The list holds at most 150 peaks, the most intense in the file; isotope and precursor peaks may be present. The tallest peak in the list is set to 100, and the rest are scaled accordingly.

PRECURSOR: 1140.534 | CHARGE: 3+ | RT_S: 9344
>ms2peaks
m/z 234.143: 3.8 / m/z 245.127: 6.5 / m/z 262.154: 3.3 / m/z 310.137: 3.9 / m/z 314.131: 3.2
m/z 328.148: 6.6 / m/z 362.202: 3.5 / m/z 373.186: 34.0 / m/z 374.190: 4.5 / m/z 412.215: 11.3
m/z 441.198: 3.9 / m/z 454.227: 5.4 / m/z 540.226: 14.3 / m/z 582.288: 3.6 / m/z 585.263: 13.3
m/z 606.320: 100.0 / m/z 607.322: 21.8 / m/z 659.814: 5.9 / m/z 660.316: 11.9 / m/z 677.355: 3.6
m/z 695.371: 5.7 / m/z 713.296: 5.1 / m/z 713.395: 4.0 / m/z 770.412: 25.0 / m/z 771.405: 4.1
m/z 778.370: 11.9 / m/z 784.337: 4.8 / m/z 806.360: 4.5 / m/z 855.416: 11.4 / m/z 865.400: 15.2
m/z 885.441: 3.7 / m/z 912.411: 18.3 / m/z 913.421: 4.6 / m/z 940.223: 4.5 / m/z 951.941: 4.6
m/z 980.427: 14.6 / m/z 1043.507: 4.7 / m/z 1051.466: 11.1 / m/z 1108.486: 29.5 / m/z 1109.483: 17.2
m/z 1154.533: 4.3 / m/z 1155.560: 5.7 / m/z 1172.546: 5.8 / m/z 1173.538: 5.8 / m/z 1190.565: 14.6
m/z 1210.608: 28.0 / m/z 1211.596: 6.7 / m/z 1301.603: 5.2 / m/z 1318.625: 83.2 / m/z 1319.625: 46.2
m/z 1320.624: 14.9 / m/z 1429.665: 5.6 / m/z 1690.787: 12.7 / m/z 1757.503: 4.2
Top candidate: STPVSQLGSADFPETPDPFQPLGADSGDPFQSK - fairly high, 90%
Molecular formula: C151H223N37O54
Monoisotopic mass: 3418.5841 Da
Matched intensity: 76%
Bond coverage: 13 of 32
Fragment matches: 234.14 y2, 245.13 int FP, 310.14 int PDP, 314.13 int TPD, 328.15 int PET, 362.20 y3, 373.19 int PFQ, 374.19 int PFQ M+1, 412.22 int PVSQ, 454.23 b5-H2O, 540.23 int PETPD, 582.29 b6-H2O, 585.26 int PDPFQ, 606.32 y5, 607.32 y5 M+1, 659.81 y13^2, 695.37 b7-H2O, 778.37 y7, 865.40 y8, 951.94 y18^2, 980.43 y9, 1043.51 b11, 1051.47 y10, 1108.49 y11, 1109.48 y11 M+1, 1172.55 b12-H2O, 1190.57 b12, 1301.60 y13-NH3, 1318.63 y13, 1319.63 y13 M+1, 1320.62 y13 M+2, 1429.67 y14-NH3, 1690.79 y16

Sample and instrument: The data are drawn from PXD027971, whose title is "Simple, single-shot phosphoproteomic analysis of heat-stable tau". The study covers Macaca mulatta and Rattus norvegicus. Experimental condition: material: dorsolateral prefrontal cortex; time: 19.5 years of age; age group: aged, low tau phosphorylation; extract: heat-stable fraction, total lysate (unenriched). The digesting enzyme was trypsin. The instrument in this experiment was Q Exactive.